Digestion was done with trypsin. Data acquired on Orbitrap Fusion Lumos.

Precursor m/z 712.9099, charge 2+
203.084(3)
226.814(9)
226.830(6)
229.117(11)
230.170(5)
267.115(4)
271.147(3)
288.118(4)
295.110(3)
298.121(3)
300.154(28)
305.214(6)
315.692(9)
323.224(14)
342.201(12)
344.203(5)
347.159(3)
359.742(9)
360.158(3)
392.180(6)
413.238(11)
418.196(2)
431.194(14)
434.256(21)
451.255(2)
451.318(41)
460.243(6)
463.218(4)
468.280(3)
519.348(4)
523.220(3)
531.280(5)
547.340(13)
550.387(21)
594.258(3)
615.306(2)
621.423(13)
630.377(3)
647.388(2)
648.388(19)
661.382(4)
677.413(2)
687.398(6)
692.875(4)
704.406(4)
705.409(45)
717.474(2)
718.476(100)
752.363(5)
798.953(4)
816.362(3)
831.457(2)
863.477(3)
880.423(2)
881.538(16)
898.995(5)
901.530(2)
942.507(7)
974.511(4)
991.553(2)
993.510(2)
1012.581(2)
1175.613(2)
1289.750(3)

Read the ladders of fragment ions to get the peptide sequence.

The precursor ion at m/z 712.9099 carries charge 2+, so its neutral mass is 1423.805 Da.

y ions read from the C-terminal end; the starting point is water plus a proton (19.018):
y1 451.318: +432.300 = K(+304.21)
y2 550.387: +99.069 = V
y3 621.423: +71.036 = A
y4 718.476: +97.053 = P
y5 881.538: +163.062 = Y
y6 1012.581: +131.043 = M
Final y -> MH+: 412.23 = residues left unassigned

b series | from N-terminus | start H+ (1.007):
b2 229.117: +228.110 = maybe D + L/I, or E + V, or M + P; order not shown
b3 342.201: +113.084 = L/I
b4 413.238: +71.037 = A

Partial sequence: <228.110>LAMYPAVK[+304.2071]. Each L may be isoleucine.

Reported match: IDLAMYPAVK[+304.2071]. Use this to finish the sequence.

228.110 Da is ID, whose residues add up to 228.111.
Its calculated mass is 1423.807 Da, and the precursor gives 1423.805.

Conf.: high, 99%
Annotation: 203.084 is int AM; 229.117 is b2; 267.115 is int MY-CO; 295.110 is int MY; 300.154 is int DLA; 305.214 is intact tag; 342.201 is b3; 413.238 is b4; 431.194 is int DLAM; 451.318 is y1; 550.387 is y2; 621.423 is y3; 718.476 is y4; 881.538 is y5; 1012.581 is y6